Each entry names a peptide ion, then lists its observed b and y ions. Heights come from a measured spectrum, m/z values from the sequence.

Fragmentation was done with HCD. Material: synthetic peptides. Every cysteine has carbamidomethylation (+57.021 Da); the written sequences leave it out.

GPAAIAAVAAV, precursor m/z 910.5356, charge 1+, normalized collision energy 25
BEGIN PEAKS
155.081 ... 34 b2
189.123 ... 27 y2
226.119 ... 284 b3
260.160 ... 166 y3
297.156 ... 1298 b4
359.229 ... 115 y4
410.240 ... 2563 b5
430.266 ... 107 y5
481.277 ... 3982 b6
501.303 ... 434 y6
552.314 ... 8042 b7
614.387 ... 170 y7
651.382 ... 10000 b8
685.424 ... 42 y8
722.420 ... 7134 b9
793.457 ... 5093 b10
END PEAKS

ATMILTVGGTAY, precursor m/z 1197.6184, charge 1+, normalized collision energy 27
BEGIN PEAKS
173.092 ... 275 b2
182.081 ... 207 y1
253.118 ... 427 y2
304.133 ... 3105 b3
354.166 ... 300 y3
411.187 ... 239 y4
417.217 ... 10000 b4
530.301 ... 5283 b5
567.277 ... 3091 y6
631.348 ... 5947 b6
668.325 ... 3040 y7
730.417 ... 3281 b7
781.409 ... 1931 y8
787.438 ... 2522 b8
844.460 ... 1421 b9
894.493 ... 375 y9
945.507 ... 1351 b10
1016.544 ... 612 b11
END PEAKS

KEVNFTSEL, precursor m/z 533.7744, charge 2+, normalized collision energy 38
BEGIN PEAKS
132.102 ... 10000 y1
236.132 ... 206 b4++
258.145 ... 1153 b2
261.145 ... 516 y2
348.177 ... 304 y3
357.213 ... 2515 b3
360.190 ... 347 b6++
449.224 ... 121 y4
471.256 ... 3347 b4
618.325 ... 2961 b5
719.372 ... 1121 b6
806.404 ... 1277 b7
935.447 ... 811 b8
END PEAKS

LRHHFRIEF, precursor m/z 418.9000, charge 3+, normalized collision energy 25
BEGIN PEAKS
166.086 ... 4590 y1
204.129 ... 532 b3++
270.192 ... 1547 b2
272.659 ... 1942 b4++
346.193 ... 364 b5++
356.195 ... 247 y5++
407.251 ... 6250 b3
424.244 ... 1515 b6++
424.724 ... 10000 y6++
480.786 ... 758 b7++
493.254 ... 1179 y7++
544.310 ... 884 b4
545.307 ... 6602 b8++
564.314 ... 2114 y4
571.304 ... 765 y8++
711.382 ... 6543 y5
848.441 ... 646 y6
END PEAKS

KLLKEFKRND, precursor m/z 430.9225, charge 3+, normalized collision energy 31
BEGIN PEAKS
134.045 ... 202 y1
242.186 ... 1313 b2
248.088 ... 182 y2
266.646 ... 267 y4++
306.708 ... 62 b5++
340.180 ... 2881 y5++
355.270 ... 483 b3
404.189 ... 1779 y3
404.701 ... 310 y6++
468.749 ... 5972 y7++
483.365 ... 149 b4
525.291 ... 7471 y8++
532.284 ... 2456 y4
579.361 ... 118 b9++
581.833 ... 10000 y9++
612.408 ... 123 b5
679.352 ... 3555 y5
759.476 ... 85 b6
808.395 ... 4705 y6
936.490 ... 2183 y7
1049.574 ... 185 y8
END PEAKS

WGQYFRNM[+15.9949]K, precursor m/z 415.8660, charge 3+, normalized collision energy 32
BEGIN PEAKS
147.113 ... 9185 y1
244.108 ... 1687 b2
282.650 ... 659 y4++
294.148 ... 2014 y2
356.184 ... 3040 y5++
408.191 ... 2180 y3
419.703 ... 285 b6++
437.716 ... 6582 y6++
476.725 ... 520 b7++
501.745 ... 1030 y7++
530.256 ... 10000 y8++
564.292 ... 3518 y4
711.361 ... 7314 y5
874.424 ... 9058 y6
END PEAKS

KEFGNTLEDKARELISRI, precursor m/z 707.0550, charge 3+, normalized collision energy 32
BEGIN PEAKS
132.102 ... 381 y1
258.145 ... 941 b2
405.213 ... 580 b3
462.235 ... 144 b4
479.296 ... 250 y8++
543.343 ... 3933 y9++
576.278 ... 149 b5
600.857 ... 1141 y10++
665.378 ... 904 y11++
721.920 ... 1085 y12++
772.444 ... 1389 y13++
829.465 ... 966 y14++
857.976 ... 3835 y15++
931.510 ... 10000 y16++
996.031 ... 5259 y17++
1034.479 ... 594 b9
END PEAKS

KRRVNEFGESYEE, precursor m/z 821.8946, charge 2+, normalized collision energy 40
BEGIN PEAKS
148.060 ... 3662 y1
277.103 ... 1729 y2
285.203 ... 1601 b2
392.233 ... 3863 b6++
440.166 ... 542 y3
441.304 ... 1369 b3
465.767 ... 1062 b7++
494.278 ... 2667 b8++
540.373 ... 1069 b4
558.799 ... 10000 b9++
602.315 ... 2851 b10++
654.416 ... 559 b5
683.847 ... 2132 b11++
748.368 ... 4833 b12++
783.458 ... 711 b6
1116.591 ... 510 b9
END PEAKS

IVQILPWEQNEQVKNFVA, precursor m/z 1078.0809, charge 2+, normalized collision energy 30
BEGIN PEAKS
189.123 ... 76 y2
213.160 ... 995 b2
336.192 ... 41 y3
341.218 ... 10000 b3
450.235 ... 35 y4
454.302 ... 4783 b4
567.386 ... 781 b5
578.330 ... 776 y5
664.439 ... 50 b6
677.398 ... 185 y6
794.891 ... 187 y13++
805.457 ... 143 y7
934.499 ... 112 y8
1048.542 ... 132 y9
1176.601 ... 120 y10
1305.643 ... 178 y11
1491.723 ... 64 y12
1588.775 ... 1422 y13
1701.859 ... 160 y14
END PEAKS

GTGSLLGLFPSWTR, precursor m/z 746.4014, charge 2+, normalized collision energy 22
BEGIN PEAKS
159.076 ... 49 b2
175.119 ... 195 y1
276.167 ... 599 y2
303.130 ... 319 b4
416.214 ... 1384 b5
462.246 ... 206 y3
529.298 ... 2395 b6
538.798 ... 124 y9++
549.278 ... 289 y4
586.320 ... 656 b7
595.340 ... 269 y10++
638.856 ... 142 y11++
646.331 ... 8350 y5
667.367 ... 271 y12++
699.404 ... 2683 b8
793.399 ... 7510 y6
846.472 ... 2573 b9
906.483 ... 1901 y7
943.525 ... 148 b10
963.505 ... 10000 y8
1076.589 ... 3948 y9
1189.673 ... 410 y10
1216.636 ... 199 b12
1317.684 ... 64 b13
END PEAKS

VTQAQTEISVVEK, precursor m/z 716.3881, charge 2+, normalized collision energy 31
BEGIN PEAKS
147.113 ... 2363 y1
201.123 ... 2803 b2
276.155 ... 3618 y2
329.182 ... 1960 b3
375.224 ... 8926 y3
400.219 ... 2578 b4
474.292 ... 2379 y4
516.782 ... 154 y9++
528.278 ... 670 b5
561.324 ... 5547 y5
616.330 ... 304 y11++
629.325 ... 523 b6
666.854 ... 318 y12++
674.408 ... 5332 y6
758.368 ... 613 b7
803.451 ... 3350 y7
871.452 ... 195 b8
904.499 ... 9214 y8
958.484 ... 305 b9
1032.557 ... 5386 y9
1057.552 ... 235 b10
1103.594 ... 10000 y10
1231.653 ... 2354 y11
1332.701 ... 421 y12
END PEAKS

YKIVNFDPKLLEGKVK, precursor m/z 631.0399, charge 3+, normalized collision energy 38
BEGIN PEAKS
147.113 ... 8086 y1
246.181 ... 4675 y2
292.166 ... 10000 b2
374.276 ... 945 y3
383.218 ... 203 b6++
405.250 ... 7217 b3
431.298 ... 4546 y4
457.805 ... 2296 y8++
504.318 ... 1736 b4
506.332 ... 8584 y9++
560.340 ... 3796 y5
563.845 ... 215 y10++
618.361 ... 547 b5
637.379 ... 539 y11++
673.424 ... 6460 y6
694.401 ... 1774 y12++
743.935 ... 1587 y13++
765.429 ... 608 b6
786.508 ... 8647 y7
800.477 ... 1040 y14++
880.456 ... 2401 b7
914.603 ... 1996 y8
1011.656 ... 5820 y9
1126.683 ... 917 y10
1273.751 ... 576 y11
1387.794 ... 741 y12
END PEAKS

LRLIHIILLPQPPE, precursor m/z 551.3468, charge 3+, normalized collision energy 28
BEGIN PEAKS
148.060 ... 70 y1
245.113 ... 3015 y2
317.213 ... 392 b5++
342.166 ... 10000 y3
373.755 ... 1233 b6++
430.297 ... 3081 b7++
486.839 ... 5381 b8++
496.361 ... 129 b4
543.382 ... 2991 b9++
567.277 ... 48 y5
591.908 ... 383 b10++
633.419 ... 466 b5
655.937 ... 922 b11++
704.464 ... 77 b12++
746.504 ... 399 b6
859.588 ... 541 b7
972.672 ... 743 b8
1085.756 ... 1945 b9
1310.867 ... 49 b11
END PEAKS

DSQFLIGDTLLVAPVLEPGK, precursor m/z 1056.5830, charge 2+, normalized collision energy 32
BEGIN PEAKS
147.113 ... 740 y1
203.066 ... 474 b2
204.134 ... 982 y2
301.187 ... 10000 y3
331.125 ... 3687 b3
430.230 ... 1398 y4
478.193 ... 6299 b4
543.314 ... 1531 y5
591.277 ... 3850 b5
642.382 ... 182 y6
704.361 ... 1313 b6
739.435 ... 7324 y7
761.383 ... 274 b7
810.472 ... 5493 y8
909.540 ... 2355 y9
977.457 ... 696 b9
1022.624 ... 1881 y10
1135.708 ... 870 y11
1203.626 ... 373 b11
1236.756 ... 520 y12
1351.783 ... 817 y13
1408.805 ... 3691 y14
1521.889 ... 1232 y15
1634.973 ... 398 y16
END PEAKS